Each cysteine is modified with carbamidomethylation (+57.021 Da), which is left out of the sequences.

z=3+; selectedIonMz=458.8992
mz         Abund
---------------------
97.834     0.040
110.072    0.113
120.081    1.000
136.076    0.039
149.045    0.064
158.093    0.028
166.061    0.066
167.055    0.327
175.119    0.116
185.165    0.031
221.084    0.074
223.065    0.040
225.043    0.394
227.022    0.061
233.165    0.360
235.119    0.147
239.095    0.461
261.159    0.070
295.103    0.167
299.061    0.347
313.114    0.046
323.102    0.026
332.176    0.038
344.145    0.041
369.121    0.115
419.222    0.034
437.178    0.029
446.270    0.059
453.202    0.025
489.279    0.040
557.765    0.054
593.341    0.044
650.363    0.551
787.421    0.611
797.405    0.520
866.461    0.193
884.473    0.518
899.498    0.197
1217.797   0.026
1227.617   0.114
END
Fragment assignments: 120.081 F immonium; 787.421 y(7)+; 650.363 y(6)+; 884.473 y(8)+; 233.165 a(2)+; 866.461 y(8)-H2O+; 235.119 internal-PH; 175.119 y(1)+; 1227.617 y(11)+; 110.072 H immonium; 261.159 b(2)+; 446.270 y(4)+; 557.765 y(10)++; 593.341 y(5)+; 344.145 internal-LDD; 158.093 y(1)-NH3+
Proposed peptide: FLDDPHGFTGLR
Confidence: 0.99
Monoisotopic mass: 1373.6728 Da
Error: +2.2 ppm
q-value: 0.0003
Neutral mass: 1373.676 Da
Order not shown by the fragments: T9-L11

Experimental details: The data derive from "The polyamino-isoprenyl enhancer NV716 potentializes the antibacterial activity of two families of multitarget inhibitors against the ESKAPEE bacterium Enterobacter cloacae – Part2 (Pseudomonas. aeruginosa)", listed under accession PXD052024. Sample from Pseudomonas aeruginosa BWHPSA046. The sample: strain: PAO1; material: total cell lysate; extract: streptavidin enrichment of desthiobiotin-clicked proteins. Peptides were produced with trypsin as the protease. Source instrument: Q Exactive Plus. Processing: isotope clusters collapsed and converted to charge 1; other peaks left as measured.